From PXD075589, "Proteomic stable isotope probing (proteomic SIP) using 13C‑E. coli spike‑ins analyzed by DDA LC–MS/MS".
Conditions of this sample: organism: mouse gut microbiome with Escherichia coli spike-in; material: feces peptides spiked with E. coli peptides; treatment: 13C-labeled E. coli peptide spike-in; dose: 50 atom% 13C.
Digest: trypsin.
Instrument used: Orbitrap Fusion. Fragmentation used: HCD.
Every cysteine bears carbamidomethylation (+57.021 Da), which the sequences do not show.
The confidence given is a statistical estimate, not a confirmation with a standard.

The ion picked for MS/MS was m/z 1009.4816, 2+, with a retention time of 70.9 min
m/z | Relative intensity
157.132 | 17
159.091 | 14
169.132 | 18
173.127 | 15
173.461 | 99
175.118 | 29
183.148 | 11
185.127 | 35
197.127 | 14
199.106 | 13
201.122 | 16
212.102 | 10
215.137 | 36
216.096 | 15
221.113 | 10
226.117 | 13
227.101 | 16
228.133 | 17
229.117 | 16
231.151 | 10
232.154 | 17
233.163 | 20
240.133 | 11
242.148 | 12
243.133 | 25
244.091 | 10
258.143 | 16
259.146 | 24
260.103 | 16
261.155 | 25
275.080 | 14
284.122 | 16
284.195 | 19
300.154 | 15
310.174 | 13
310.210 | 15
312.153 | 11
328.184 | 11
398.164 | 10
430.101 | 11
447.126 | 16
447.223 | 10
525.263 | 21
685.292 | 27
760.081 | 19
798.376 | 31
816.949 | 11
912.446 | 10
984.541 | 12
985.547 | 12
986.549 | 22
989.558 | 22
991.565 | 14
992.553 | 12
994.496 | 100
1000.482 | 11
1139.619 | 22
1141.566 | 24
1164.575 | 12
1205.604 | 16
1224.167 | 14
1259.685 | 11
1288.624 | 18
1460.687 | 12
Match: IAVCNGDFFPVLCGSAYK (99%)
Mods: only the fixed ones
Calculated monoisotopic mass: 2016.9438 Da
Share of listed intensity explained: 30%
Bond coverage: 10 of 17
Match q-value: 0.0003
Observed mass: 2016.949 Da
Fragment annotation:
* 157.132 = a2
* 185.127 = b2
* 216.096 = int. GSA
* 284.195 = b3
* 310.174 = y2
* 310.210 = int. PVL
* 447.126 = int. CNGD
* 525.263 = y5
* 685.292 = y6
* 798.376 = y7
* 994.496 = y9
* 1141.566 = y10
* 1288.624 = y11
* 1460.687 = y13